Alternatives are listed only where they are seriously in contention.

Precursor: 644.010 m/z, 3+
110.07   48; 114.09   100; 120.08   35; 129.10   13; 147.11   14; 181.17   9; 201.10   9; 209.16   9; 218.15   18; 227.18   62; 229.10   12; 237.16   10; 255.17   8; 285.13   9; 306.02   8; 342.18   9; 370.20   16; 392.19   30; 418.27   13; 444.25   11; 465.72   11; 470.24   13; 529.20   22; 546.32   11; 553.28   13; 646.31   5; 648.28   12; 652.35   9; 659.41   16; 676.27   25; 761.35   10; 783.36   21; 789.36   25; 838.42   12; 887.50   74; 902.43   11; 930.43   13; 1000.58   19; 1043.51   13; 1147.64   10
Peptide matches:
#1 [Acetyl]-VLDFEHFLPMLQTVAK 85%
Modified residues: acetylation on the N-terminus
Chemical formula: C91H140N20O24S
Share of listed intensity explained: 85%
Bond coverage: 11 of 15
Protein: Myosin light polypeptide 6 (MYL6, P60660)
Residues: 64-79
Residues the ladder does not order: V1-L2, F4-E5, P9-M10, T13-V14
Fragment matches:
110.07: imm(H)
114.09: a1
120.08: imm(F)
129.10: y1-H2O
147.11: y1
201.10: int. PM-CO
218.15: y2
227.18: a2
229.10: int. PM
237.16: b2-H2O
255.17: b2
285.13: int. HF
342.18: int. LPM
370.20: b3
392.19: b6++
418.27: y4
444.25: y8++
465.72: b7++
470.24: int. PMLQ
529.20: int. DFEH
546.32: y5
646.31: b5
659.41: y6
783.36: b6
838.42: y14++
887.50: y8
902.43: a7
930.43: b7
1000.58: y9
1043.51: b8
1147.64: y10

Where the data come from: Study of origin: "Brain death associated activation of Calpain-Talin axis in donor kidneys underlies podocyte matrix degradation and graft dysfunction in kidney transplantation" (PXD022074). The sample is from Homo sapiens. Recorded for this sample: run type: fraction series; material: kidney cortex biopsy, pooled; fraction: gel slice 22. Digestion enzyme: trypsin. Note that the instrument was Q Exactive HF.